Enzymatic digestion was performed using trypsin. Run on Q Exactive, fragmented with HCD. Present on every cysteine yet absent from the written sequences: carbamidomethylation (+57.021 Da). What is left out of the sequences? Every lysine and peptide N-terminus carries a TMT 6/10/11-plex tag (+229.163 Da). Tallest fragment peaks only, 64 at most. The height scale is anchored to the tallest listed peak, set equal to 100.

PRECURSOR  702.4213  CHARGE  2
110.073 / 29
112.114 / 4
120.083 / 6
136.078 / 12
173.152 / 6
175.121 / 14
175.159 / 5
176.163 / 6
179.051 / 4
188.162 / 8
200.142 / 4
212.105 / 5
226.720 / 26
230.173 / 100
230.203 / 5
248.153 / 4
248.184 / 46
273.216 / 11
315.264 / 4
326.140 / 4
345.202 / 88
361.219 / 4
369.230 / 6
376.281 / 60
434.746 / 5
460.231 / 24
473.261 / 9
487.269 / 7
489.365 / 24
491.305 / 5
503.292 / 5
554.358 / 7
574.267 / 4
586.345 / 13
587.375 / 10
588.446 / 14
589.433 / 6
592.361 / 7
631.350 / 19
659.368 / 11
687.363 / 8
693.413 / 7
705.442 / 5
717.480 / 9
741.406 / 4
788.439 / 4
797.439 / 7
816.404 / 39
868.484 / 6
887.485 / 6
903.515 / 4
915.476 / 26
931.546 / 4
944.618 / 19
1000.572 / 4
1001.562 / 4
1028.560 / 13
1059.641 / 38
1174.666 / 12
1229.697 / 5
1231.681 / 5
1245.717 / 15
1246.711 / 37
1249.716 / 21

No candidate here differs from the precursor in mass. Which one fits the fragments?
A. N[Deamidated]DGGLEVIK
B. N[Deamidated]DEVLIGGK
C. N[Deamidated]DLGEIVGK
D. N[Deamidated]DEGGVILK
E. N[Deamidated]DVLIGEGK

Result: A, N[Deamidated]DGGLEVIK.

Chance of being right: 99%
Fragment assignments: 230.173: cleaved tag, 345.202: b1, 376.281: y1, 816.404: b6, 1059.641: y8, 915.476: b7, 460.231: b2, 489.365: y2, 944.618: y7, 1028.560: b8, 659.368: a5, 717.480: y4, 687.363: b5, 693.413: prec-H2O++, 887.485: a7, 1000.572: a8, 1001.562: a8 iso1